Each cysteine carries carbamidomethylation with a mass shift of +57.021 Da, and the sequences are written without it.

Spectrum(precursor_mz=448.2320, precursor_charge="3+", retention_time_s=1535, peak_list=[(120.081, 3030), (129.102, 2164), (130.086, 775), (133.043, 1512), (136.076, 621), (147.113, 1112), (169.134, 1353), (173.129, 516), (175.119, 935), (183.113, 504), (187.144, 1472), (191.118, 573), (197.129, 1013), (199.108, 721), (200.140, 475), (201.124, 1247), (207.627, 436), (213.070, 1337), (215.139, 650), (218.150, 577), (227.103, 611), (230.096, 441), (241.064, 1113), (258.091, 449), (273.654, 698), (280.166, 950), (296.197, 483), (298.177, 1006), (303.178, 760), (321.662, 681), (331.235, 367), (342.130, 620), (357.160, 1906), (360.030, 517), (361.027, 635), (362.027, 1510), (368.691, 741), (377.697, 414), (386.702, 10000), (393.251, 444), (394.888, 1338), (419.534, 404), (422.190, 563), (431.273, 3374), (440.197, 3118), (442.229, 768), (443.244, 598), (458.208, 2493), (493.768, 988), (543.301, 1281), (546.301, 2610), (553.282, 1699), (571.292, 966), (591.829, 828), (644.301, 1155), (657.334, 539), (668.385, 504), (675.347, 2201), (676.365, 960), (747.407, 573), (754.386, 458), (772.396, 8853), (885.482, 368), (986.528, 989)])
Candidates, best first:
* CPVTIPEDQRK | near certain, 99%
Modifications: only the fixed ones | Formula: C56H95N17O19S | Calculated mass: 1341.6711 Da | Intensity explained: 77% | Cleavages seen: 9 of 10 | Residues the ladder does not order: Q9-R10
Explained peaks: y1-H2O 129.102 | y1-NH3 130.086 | a1 133.043 | y1 147.113 | int(PV-CO) 169.134 | int(VT-CO) 173.129 | int(VT-H2O) 183.113 | int(TI-CO) 187.144 | int(PV) 197.129 | int(PE-CO) 199.108 | int(VT) 201.124 | y3-NH3 2+ 207.627 | int(TI) 215.139 | int(PE) 227.103 | a2 230.096 | b2 258.091 | y4 2+ 273.654 | int(PVT-H2O) 280.166 | int(PVT) 298.177 | int(PED) 342.130 | b3 357.160 | y6-H2O 2+ 377.697 | y6 2+ 386.702 | y10 3+ 394.888 | y3 431.273 | b4-H2O 440.197 | prec-H2O 3+ 442.229 | y7 2+ 443.244 | b4 458.208 | y8 2+ 493.768 | y9 2+ 543.301 | y4 546.301 | b5-H2O 553.282 | b5 571.292 | y10 2+ 591.829 | y5-H2O 657.334 | y5 675.347 | y6-H2O 754.386 | y6 772.396 | y7 885.482 | y8 986.528

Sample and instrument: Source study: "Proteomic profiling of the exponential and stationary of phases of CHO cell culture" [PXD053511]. The sample originates from Cricetulus griseus. A non-antibody-producing CHO-K1GS cell line was grown in shake flasks to compare the proteome of exponential and stationary growth phases. Cells were harvested at 96 h (exponential, n = 4 flasks) and at 168 h (stationary, n = 4 flasks) after seeding. Conditions of this sample: strain: CHO-K1GS (non-antibody producing); material: cell pellet; medium: CD FortiCHO with 4 mM L-glutamine; treatment: cycloheximide before harvest; dose: 100 µg/ml for 5 min; time: 96 h (exponential phase). Protease for the digest: trypsin. Which instrument and fragmentation? Orbitrap Eclipse and HCD.